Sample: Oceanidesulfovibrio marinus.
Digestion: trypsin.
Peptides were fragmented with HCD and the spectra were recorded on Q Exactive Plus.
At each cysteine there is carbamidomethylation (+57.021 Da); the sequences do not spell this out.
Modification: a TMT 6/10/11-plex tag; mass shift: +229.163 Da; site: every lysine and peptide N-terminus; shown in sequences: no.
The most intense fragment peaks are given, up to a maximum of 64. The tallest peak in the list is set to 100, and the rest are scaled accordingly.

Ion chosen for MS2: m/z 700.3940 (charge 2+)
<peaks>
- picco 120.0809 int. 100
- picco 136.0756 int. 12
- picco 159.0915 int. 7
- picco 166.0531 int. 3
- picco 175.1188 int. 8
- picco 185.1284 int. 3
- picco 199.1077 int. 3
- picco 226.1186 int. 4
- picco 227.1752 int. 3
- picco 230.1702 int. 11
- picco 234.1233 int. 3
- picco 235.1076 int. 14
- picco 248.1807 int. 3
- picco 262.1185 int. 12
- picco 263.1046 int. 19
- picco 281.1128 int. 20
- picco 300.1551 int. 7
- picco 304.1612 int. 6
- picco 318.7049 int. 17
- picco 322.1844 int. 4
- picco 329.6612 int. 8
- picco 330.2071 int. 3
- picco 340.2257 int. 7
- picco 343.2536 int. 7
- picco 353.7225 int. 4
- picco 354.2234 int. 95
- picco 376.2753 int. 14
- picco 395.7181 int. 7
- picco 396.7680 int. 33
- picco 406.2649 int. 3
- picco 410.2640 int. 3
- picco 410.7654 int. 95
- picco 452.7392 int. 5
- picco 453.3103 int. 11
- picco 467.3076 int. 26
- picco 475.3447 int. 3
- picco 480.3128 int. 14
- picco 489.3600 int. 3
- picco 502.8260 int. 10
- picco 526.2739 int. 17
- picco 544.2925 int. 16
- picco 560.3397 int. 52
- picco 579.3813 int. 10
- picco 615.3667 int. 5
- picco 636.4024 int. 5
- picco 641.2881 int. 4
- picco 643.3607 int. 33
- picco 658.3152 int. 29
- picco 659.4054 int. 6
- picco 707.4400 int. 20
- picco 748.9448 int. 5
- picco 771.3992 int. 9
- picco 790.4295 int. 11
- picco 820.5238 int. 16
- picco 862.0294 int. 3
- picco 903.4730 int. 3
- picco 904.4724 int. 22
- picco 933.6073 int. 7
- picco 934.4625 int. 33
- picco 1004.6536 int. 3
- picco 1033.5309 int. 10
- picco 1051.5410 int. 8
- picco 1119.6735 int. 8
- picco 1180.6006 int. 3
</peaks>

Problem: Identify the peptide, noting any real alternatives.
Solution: IHVGALLADFD (prob. 99%)

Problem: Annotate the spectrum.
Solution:
immonium F	120.0809
int AL	185.1284
int LL	227.1752
whole tag	230.1702
y2-H2O	263.1046
y2	281.1128
int LAD	300.1551
b1	343.2536
b5++	354.2234
b6++	410.7654
b7++	467.3076
b2	480.3128
b8++	502.8260
b9++	560.3397
b3	579.3813
b4	636.4024
b5	707.4400
b6	820.5238
b7	933.6073
b8	1004.6536
b9	1119.6735

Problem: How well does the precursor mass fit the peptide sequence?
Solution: Taking 700.3928 as the calculated m/z, the error equals +1.7 ppm.